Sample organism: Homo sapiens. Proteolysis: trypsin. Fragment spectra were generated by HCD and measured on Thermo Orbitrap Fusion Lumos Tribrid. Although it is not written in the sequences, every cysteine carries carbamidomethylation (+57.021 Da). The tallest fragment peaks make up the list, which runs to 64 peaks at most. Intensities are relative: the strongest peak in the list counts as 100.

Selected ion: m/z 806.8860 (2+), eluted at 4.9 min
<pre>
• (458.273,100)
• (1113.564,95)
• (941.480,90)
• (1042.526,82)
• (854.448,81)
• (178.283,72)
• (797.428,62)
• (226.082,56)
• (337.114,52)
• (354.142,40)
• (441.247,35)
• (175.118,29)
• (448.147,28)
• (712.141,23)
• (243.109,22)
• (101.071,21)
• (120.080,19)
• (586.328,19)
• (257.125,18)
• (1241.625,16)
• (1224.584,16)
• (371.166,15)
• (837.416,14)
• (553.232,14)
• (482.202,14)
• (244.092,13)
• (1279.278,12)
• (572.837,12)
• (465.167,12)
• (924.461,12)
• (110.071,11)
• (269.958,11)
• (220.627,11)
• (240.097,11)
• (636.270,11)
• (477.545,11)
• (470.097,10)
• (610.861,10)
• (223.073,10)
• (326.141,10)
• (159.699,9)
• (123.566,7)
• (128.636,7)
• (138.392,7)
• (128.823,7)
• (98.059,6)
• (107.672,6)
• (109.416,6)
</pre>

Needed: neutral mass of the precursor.
1611.757 Da, calculated as (m/z − 1.00728) × 2.

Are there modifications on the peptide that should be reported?
No, none.

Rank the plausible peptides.
ENQQATSGPNQPSVR
Confidence: very strong

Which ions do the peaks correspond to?
101.07 [imm. Q]; 175.12 [y1+]; 226.08 [b2-H2O+]; 243.11 [int NQ]; 244.09 [b2+]; 257.13 [int QQ]; 354.14 [b3-H2O+]; 371.17 [int NQQ]; 441.25 [y4-NH3+]; 458.27 [y4+]; 482.20 [b4-H2O+]; 553.23 [b5-H2O+]; 586.33 [y5+]; 797.43 [y7+]; 837.42 [y8-NH3+]; 854.45 [y8+]; 924.46 [y9-NH3+]; 941.48 [y9+]; 1042.53 [y10+]; 1113.56 [y11+]; 1224.58 [y12-NH3+]; 1241.63 [y12+]